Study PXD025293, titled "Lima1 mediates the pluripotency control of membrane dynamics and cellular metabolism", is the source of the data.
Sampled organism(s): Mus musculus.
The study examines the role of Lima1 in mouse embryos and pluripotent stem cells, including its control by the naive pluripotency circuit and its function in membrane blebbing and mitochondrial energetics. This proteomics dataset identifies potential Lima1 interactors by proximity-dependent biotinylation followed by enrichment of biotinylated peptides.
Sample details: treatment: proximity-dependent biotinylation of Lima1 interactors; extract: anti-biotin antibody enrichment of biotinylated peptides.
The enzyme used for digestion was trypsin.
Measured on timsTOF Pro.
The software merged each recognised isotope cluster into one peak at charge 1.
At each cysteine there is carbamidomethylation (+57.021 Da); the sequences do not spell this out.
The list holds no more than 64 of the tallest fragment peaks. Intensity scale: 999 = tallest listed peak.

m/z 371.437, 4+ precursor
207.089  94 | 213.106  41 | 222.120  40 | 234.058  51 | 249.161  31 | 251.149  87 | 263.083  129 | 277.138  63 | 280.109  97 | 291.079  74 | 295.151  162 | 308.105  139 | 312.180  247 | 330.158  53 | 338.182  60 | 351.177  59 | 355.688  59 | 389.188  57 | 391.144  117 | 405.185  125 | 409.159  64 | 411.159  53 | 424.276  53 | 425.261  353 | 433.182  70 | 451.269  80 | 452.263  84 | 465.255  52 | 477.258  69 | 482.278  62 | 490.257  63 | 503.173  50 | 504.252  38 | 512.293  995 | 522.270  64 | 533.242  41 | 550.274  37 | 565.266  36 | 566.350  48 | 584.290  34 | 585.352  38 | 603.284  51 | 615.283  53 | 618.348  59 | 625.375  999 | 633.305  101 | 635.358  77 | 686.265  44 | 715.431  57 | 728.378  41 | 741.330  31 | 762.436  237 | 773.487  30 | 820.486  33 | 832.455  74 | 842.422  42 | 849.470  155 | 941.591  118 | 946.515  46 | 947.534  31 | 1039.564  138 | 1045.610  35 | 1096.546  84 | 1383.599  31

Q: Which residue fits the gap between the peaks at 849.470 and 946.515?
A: Observed 97.045, residue mass 97.053, matched to proline (P).

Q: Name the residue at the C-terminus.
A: The residue is arginine (R).

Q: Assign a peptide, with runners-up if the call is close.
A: CFTQPSHLSIHR (prob. 0.99)

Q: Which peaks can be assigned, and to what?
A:
* 251.149 = int HL
* 280.109 = a2
* 295.151 = y2-NH3
* 308.105 = b2
* 312.180 = y2
* 338.182 = int SHL
* 391.144 = b3-H2O
* 409.159 = b3
* 425.261 = y3
* 451.269 = int HLSI
* 465.255 = y8-NH3++
* 512.293 = y4
* 625.375 = y5
* 762.436 = y6
* 849.470 = y7
* 946.515 = y8

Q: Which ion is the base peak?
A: Ion y5 is the peak at m/z 625.375: the last 5 residues (LSIHR), charge 1+.

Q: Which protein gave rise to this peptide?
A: Zinc finger protein 600 (Zfp600, A2A7V0), residues 343 to 354; number of other genes with the same peptide: 2.